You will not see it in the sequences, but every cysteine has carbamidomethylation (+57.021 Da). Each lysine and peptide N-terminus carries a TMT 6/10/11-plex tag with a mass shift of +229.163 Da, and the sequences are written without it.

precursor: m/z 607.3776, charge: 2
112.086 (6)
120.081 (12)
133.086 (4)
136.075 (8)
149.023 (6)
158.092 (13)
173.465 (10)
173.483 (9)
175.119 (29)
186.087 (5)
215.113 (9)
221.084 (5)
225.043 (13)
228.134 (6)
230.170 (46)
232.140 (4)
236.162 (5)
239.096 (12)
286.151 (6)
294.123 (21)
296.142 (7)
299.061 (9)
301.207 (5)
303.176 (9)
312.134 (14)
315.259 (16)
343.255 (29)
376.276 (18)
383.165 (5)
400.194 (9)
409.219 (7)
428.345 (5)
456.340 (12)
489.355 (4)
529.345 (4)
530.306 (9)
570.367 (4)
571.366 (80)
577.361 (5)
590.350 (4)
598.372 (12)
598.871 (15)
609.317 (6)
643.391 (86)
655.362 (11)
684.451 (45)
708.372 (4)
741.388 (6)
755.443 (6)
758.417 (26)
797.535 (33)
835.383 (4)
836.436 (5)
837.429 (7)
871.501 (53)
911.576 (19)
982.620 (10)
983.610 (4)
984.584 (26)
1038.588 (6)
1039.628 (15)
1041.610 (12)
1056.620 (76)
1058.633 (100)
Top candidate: LIDLINAGR
ID confidence: 0.99
Mods: only the fixed ones
Calculated mass: 1212.7393 Da
Order not fixed by the main ion series: none
Assignments: immonium R-NH3 = 112.086, y_1-NH3 = 158.092, y_1 = 175.119, int(NA) = 186.087, y_2-NH3 = 215.113, int(IN) = 228.134, cleaved tag = 230.170, y_2 = 232.140, y_3-NH3 = 286.151, y_3 = 303.176, a_1 = 315.259, b_1 = 343.255, y_4-NH3 = 400.194, a_2 = 428.345, b_2 = 456.340, y_5 = 530.306, b_3 = 571.366, p-H2O 2+ = 598.372, p-NH3 2+ = 598.871, y_6 = 643.391, b_4 = 684.451, y_7-NH3 = 741.388, y_7 = 758.417, b_5 = 797.535, y_8 = 871.501, b_6 = 911.576, b_7 = 982.620, b_8 = 1039.628

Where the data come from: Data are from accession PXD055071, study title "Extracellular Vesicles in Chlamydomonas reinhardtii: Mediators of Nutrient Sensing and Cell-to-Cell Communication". Biological source: Chlamydomonas reinhardtii. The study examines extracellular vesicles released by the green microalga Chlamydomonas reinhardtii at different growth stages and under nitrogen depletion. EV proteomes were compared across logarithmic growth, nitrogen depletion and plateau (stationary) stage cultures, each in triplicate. Sample conditions: material: extracellular vesicles from culture medium. For digestion, trypsin was used. Spectra were recorded on Orbitrap Fusion using HCD fragmentation.